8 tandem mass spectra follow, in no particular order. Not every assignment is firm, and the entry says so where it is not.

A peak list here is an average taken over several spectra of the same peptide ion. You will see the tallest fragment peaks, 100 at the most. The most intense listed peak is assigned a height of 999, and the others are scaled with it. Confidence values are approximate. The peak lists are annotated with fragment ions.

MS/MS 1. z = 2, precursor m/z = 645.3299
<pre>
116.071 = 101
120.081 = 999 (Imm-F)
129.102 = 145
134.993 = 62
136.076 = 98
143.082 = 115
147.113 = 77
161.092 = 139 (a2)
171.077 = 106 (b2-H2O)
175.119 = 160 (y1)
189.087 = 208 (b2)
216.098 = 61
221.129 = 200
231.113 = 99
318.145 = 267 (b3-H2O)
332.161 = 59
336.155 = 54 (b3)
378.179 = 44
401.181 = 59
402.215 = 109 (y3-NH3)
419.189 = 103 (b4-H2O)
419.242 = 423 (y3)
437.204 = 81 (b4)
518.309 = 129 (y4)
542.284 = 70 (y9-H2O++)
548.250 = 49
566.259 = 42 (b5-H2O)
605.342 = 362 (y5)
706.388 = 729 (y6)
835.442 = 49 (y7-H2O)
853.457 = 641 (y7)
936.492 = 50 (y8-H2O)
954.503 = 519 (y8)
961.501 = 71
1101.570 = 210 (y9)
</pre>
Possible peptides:
- STFTFTSVPFR, 99%

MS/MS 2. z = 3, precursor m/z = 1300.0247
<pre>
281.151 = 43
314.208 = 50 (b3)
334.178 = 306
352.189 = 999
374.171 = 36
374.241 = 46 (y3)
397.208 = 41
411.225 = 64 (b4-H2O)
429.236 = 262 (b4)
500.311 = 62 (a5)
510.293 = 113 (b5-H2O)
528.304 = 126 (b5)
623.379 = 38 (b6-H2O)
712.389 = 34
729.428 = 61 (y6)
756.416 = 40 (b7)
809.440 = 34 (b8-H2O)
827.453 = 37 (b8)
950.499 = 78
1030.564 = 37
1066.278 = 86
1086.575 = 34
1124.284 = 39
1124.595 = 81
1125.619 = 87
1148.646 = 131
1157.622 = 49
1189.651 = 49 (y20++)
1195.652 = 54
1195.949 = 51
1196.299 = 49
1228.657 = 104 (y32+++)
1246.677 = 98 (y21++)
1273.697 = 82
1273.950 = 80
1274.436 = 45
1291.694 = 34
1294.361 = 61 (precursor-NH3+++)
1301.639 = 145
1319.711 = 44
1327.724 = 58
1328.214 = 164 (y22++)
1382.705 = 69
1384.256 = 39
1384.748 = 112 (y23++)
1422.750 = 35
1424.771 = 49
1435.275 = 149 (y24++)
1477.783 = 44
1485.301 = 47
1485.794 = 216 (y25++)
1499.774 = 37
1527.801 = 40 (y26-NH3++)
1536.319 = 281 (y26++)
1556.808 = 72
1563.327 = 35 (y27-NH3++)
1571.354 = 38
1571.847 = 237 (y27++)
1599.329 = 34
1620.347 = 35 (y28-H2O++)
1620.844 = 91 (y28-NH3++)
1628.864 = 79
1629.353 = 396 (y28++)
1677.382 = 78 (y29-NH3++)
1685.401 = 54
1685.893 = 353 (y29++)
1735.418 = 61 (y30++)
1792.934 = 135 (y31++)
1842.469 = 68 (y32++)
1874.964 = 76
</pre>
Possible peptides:
- TIVDVLDATTTLYNAKQELAN[Deamidated]ARYNYLINQLNIK, 40%
- TIVDVLDATTTLYNAKQELANARYN[Deamidated]YLINQLNIK, 40%
- TIVDVLDATTTLYN[Deamidated]AKQELANARYNYLINQLNIK, 5%

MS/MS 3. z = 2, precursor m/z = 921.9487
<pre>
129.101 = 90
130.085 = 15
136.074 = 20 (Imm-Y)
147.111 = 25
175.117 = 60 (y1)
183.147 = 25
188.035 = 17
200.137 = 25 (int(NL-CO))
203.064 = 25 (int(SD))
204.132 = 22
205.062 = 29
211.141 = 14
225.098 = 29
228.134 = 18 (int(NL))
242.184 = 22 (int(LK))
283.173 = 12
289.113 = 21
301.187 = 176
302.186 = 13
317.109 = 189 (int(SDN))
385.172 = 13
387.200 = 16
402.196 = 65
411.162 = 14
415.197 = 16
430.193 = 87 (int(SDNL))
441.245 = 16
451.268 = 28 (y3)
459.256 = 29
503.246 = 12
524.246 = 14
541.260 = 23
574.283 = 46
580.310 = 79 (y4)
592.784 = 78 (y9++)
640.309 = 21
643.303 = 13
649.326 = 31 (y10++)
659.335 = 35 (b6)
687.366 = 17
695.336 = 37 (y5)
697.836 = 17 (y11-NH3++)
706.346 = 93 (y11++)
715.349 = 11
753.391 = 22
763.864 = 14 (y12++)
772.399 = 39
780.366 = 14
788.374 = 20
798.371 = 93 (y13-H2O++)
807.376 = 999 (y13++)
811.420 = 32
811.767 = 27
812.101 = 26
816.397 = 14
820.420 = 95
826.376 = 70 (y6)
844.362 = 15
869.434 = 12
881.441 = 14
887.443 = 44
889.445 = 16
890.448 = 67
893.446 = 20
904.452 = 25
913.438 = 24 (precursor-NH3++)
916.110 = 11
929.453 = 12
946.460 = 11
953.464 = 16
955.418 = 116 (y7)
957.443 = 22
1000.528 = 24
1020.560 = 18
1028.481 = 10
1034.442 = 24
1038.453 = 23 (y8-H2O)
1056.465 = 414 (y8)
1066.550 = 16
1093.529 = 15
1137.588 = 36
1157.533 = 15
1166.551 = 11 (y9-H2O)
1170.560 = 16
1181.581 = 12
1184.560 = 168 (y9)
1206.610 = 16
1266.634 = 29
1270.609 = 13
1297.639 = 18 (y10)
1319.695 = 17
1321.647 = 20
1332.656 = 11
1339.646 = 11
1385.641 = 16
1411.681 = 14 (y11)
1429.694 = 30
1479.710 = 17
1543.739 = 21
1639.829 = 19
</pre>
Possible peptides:
- TKSDNLKTEMDEYIR, 99%

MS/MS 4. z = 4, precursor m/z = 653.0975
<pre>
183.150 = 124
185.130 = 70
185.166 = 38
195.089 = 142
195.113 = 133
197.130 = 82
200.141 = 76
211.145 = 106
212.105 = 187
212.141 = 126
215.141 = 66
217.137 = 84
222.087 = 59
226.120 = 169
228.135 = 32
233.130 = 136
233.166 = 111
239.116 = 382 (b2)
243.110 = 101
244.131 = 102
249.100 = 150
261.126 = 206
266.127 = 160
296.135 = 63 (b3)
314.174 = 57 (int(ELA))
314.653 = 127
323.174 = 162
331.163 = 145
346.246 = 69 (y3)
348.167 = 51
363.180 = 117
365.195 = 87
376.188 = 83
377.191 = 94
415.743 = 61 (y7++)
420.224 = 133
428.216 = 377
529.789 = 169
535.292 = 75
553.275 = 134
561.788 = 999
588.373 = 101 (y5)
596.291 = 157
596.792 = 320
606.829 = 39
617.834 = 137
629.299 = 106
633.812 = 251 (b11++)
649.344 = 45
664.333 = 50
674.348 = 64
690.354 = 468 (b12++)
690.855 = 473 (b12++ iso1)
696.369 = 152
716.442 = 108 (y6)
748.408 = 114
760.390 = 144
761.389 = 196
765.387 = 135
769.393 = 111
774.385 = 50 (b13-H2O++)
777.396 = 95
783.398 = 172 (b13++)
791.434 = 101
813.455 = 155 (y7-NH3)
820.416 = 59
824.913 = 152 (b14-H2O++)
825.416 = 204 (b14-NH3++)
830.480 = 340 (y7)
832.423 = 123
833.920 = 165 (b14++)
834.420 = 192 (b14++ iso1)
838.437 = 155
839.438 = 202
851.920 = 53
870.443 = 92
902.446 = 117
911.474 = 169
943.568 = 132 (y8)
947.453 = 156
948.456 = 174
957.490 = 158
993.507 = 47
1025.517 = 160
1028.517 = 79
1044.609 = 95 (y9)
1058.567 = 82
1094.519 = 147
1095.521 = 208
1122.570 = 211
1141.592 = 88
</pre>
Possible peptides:
- THGLSNEERLELWTLNQELAKK, 90%

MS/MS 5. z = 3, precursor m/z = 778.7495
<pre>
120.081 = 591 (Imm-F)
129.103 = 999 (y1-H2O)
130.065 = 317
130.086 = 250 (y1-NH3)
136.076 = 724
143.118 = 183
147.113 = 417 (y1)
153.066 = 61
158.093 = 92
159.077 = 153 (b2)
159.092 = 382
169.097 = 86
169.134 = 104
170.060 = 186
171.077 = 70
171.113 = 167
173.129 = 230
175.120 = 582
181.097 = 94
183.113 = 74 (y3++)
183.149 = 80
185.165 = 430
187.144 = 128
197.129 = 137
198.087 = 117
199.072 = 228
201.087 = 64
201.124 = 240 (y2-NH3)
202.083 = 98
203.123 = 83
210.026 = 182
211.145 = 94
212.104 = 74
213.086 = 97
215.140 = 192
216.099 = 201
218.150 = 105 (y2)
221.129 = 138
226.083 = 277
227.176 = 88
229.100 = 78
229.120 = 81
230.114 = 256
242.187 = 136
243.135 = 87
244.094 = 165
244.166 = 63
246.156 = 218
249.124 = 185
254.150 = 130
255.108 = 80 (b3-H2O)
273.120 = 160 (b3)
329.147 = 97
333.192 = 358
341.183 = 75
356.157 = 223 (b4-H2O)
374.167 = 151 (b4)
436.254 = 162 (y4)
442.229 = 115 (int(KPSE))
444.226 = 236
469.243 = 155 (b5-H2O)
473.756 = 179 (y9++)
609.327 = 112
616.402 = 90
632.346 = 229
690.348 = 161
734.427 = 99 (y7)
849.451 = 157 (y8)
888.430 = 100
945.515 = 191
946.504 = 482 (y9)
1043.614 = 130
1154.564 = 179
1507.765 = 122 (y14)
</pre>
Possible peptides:
- TGNTIVIKPSEFTPN[Deamidated]NAIAFAK, 95%
- TGNTIVIKPSEFTPNN[Deamidated]AIAFAK, 5%

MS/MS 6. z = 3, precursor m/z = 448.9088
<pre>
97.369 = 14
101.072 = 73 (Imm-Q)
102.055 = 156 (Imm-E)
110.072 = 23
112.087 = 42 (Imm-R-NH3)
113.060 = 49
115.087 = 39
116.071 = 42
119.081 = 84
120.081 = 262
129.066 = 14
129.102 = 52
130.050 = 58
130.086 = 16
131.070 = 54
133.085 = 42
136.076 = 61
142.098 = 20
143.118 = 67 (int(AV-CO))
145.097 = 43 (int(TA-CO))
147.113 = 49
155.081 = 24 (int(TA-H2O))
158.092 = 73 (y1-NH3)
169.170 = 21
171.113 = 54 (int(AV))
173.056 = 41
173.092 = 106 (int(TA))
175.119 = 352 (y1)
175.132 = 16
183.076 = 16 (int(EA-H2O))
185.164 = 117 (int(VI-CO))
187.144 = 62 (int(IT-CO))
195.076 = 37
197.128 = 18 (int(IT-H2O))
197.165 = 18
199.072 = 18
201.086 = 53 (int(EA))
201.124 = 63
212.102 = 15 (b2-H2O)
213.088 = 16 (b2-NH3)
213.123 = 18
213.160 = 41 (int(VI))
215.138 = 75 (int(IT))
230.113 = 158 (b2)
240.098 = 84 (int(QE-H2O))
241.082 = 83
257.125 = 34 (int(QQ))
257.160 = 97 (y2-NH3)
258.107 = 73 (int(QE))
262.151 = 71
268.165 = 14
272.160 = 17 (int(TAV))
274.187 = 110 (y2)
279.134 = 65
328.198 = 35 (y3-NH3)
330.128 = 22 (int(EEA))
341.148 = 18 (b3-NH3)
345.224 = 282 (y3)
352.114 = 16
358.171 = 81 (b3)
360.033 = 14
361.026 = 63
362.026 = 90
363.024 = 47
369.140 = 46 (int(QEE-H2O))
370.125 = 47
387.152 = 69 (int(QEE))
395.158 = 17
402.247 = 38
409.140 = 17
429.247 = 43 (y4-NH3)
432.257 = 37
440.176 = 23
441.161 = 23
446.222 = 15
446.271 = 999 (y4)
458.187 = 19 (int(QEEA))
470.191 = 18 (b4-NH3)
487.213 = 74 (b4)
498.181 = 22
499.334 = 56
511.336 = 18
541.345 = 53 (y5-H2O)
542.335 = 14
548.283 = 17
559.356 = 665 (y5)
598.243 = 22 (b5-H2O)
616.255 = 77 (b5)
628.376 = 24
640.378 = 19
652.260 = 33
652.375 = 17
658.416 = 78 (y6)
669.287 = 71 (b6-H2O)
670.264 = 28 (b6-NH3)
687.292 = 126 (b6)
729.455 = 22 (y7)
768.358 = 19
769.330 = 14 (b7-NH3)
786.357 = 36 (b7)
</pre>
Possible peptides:
- TQQEEAVITAVR, 99%

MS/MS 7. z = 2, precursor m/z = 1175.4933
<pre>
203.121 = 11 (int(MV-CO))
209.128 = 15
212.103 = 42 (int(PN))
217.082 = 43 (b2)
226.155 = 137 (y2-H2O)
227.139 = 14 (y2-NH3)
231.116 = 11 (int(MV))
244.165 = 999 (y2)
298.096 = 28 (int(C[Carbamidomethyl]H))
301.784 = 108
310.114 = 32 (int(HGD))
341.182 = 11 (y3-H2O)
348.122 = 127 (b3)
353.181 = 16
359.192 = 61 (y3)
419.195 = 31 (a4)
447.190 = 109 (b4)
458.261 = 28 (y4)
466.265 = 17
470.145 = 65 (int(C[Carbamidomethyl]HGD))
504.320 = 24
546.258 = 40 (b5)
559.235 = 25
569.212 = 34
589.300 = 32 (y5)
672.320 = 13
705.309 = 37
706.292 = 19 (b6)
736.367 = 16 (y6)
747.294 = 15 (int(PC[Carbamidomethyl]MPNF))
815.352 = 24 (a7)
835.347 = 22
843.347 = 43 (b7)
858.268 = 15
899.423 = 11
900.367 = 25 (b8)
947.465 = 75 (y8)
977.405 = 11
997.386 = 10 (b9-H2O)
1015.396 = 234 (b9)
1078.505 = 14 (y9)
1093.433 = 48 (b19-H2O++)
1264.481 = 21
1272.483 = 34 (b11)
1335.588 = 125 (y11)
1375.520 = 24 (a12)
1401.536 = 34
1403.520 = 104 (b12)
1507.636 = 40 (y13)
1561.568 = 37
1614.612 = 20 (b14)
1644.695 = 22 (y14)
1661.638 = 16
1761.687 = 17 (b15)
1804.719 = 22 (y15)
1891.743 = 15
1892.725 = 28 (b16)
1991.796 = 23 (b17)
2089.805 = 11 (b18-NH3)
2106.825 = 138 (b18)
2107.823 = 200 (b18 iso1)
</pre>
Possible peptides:
- TDMVVC[Carbamidomethyl]HGDPC[Carbamidomethyl]MPNFMVDPK, 99%

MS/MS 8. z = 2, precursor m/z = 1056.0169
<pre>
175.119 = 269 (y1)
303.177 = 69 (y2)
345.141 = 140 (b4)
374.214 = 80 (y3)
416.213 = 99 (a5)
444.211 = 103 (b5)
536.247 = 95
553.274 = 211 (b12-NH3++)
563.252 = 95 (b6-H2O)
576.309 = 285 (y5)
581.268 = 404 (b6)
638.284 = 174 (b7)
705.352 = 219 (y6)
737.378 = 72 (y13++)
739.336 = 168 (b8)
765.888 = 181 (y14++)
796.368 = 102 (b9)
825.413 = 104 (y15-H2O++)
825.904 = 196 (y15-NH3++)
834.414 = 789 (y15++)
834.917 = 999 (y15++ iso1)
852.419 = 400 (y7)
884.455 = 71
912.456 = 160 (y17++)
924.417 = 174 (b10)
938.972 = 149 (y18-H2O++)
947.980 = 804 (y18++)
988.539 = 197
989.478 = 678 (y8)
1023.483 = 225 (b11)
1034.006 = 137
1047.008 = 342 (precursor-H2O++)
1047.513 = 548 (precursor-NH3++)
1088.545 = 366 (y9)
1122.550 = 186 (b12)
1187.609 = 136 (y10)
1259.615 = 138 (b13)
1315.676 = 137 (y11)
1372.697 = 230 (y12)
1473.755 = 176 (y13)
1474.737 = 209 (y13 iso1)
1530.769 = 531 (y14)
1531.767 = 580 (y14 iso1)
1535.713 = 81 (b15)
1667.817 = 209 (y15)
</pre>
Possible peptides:
- TDAGVHGTGQVVHFETTAQR, 99%

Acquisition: Sample organism: Escherichia coli. MS/MS fragmentation: HCD.